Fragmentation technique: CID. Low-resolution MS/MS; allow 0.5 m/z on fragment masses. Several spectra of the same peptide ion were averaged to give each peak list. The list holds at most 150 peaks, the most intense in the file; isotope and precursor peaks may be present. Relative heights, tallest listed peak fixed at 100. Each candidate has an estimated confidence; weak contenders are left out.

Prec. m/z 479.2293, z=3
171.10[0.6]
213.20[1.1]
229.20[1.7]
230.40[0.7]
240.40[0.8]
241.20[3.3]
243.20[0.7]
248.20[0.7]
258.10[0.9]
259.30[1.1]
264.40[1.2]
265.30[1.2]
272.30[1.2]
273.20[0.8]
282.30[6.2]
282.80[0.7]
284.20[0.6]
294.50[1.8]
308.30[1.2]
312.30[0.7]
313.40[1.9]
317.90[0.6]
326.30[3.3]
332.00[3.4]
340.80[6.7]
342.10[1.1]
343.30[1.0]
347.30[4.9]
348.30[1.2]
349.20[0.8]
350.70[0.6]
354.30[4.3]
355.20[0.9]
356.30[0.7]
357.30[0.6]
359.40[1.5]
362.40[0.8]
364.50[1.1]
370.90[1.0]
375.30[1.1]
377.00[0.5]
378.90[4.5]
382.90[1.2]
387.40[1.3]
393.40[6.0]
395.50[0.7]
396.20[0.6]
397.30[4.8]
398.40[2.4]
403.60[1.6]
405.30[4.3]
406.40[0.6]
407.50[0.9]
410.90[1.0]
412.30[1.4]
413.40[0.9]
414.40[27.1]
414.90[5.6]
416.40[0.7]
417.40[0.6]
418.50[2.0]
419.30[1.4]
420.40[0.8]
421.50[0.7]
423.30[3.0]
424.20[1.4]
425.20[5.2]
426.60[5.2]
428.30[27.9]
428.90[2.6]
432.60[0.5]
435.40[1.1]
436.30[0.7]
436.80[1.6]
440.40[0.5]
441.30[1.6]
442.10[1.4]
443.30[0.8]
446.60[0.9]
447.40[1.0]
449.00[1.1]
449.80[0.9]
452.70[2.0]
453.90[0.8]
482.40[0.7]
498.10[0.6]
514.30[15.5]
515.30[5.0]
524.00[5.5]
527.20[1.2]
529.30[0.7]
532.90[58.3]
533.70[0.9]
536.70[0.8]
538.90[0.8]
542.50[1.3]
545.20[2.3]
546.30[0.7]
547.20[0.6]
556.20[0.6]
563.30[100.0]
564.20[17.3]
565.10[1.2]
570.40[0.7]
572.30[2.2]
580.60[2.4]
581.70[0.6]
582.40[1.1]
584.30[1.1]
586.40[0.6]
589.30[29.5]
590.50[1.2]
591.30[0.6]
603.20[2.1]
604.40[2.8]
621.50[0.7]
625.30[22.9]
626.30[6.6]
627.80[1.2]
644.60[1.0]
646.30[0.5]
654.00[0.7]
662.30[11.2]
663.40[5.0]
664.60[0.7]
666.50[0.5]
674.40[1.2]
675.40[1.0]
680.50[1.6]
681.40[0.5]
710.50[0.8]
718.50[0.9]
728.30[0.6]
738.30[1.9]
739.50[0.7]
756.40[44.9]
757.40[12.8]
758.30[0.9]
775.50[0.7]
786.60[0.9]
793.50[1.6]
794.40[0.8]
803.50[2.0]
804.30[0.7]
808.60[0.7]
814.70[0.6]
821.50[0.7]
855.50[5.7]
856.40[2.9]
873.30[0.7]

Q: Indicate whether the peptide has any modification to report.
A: No.

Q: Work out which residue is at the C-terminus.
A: K (lysine).

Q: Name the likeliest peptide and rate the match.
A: EEIDRMVSEAEK
Chance of being right: 0.99

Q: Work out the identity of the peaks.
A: y3 = 347.30 | y5 = 563.30 | y5^2 = 282.30 | y6 = 662.30 | y7^2 = 397.30 | y9^2 = 532.90 | y10^2 = 589.30 | b2-H2O = 241.20 | b5-H2O = 625.30 | b6-H2O = 756.40 | b7-H2O^2 = 428.30 | y5 13C = 564.20 | y6 13C = 663.40 | b6-H2O 13C = 757.40

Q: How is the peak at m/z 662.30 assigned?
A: You are looking at y6 at m/z 662.30, which corresponds to the last 6 residues (VSEAEK), charge 1+.

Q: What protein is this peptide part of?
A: Probable heat shock protein ssa1 (ssa1, Q10265), residues 511 to 522.

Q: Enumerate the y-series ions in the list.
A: y3, y5, y6, y7, y9 and y10.

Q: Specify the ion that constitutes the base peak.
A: The ion at m/z 563.30 is y5, corresponding to the last 5 residues (SEAEK), charge 1+.